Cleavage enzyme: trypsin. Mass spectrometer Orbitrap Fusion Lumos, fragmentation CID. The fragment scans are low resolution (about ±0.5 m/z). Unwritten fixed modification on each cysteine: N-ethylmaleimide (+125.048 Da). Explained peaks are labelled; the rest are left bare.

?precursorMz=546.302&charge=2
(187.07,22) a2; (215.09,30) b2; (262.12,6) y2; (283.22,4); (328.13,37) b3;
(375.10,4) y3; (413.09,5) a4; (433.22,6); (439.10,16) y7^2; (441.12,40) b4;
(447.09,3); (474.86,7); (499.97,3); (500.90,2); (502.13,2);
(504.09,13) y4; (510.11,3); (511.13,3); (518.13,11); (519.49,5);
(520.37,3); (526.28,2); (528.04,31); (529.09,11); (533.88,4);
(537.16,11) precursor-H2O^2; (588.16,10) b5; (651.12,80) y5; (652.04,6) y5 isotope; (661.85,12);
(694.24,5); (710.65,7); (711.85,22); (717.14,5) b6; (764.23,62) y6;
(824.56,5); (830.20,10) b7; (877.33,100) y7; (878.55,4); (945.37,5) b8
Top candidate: DVLLFELDK (near certain, 99%)
Monoisotopic mass: 1090.5910 Da
Intensity explained: 75%